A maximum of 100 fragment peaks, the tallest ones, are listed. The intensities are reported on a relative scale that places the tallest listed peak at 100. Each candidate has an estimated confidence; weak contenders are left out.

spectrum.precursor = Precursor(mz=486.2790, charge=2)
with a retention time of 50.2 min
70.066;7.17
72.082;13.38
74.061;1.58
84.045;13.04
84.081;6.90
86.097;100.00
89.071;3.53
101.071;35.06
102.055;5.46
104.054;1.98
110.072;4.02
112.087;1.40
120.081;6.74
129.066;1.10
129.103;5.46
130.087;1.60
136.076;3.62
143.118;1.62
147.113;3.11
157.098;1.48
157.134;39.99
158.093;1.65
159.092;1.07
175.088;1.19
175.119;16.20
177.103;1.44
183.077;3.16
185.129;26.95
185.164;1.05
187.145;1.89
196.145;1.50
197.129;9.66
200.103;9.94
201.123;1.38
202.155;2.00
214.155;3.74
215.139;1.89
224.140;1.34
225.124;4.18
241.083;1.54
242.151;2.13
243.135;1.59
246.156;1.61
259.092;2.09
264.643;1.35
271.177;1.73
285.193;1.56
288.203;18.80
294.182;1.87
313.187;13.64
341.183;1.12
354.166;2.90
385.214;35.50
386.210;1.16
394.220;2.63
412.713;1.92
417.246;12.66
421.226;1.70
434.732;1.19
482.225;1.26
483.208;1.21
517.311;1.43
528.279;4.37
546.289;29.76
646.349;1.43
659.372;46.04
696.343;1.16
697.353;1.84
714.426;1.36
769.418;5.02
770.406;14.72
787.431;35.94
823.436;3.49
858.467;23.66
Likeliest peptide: LAQLQ(deam)ELR 99%
Mass error: -1.3 ppm
Share of listed intensity explained: 81%
Cleavages seen: 7 of 7
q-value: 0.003
Peak annotations:
| m/z | ion |
|---|---|
| 175.119 | y1 |
| 288.203 | y2 |
| 417.246 | y3 |
| 546.289 | y4 |
| 659.372 | y5 |
| 787.431 | y6 |
| 394.220 | y6++ |
| 858.467 | y7 |
| 185.129 | b2 |
| 313.187 | b3 |
| 158.093 | y1-NH3 |
| 271.177 | y2-NH3 |
| 528.279 | y4-H2O |
| 264.643 | y4-H2O++ |
| 769.418 | y6-H2O |
| 770.406 | y6-NH3 |
| 385.214 | y6-H2O++ |
| 421.226 | y7-NH3++ |
| 157.134 | a2 |
| 285.193 | a3 |
| 200.103 | AQ internal |
| 214.155 | QL-CO internal |
| 215.139 | LQ(deam)-CO internal |
| 241.083 | Q(deam)E-H2O internal |
| 242.151 | QL internal |
| 243.135 | LQ(deam) internal |
| 259.092 | Q(deam)E internal |
| 84.045 | Imm-E-H2O |
| 86.097 | Imm-L/I |
| 101.071 | Imm-Q |
| 102.055 | Imm-E |
| 112.087 | Imm-R-NH3 |

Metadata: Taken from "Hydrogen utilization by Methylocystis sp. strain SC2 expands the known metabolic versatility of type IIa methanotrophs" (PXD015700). The analysed material came from Methylocystis hydrogenophila. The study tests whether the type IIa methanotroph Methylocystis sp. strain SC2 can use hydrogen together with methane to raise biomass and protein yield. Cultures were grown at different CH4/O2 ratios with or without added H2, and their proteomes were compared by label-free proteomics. Experimental condition: strain: SC2; material: cells. Protease used: trypsin. The measurements were made on Q Exactive.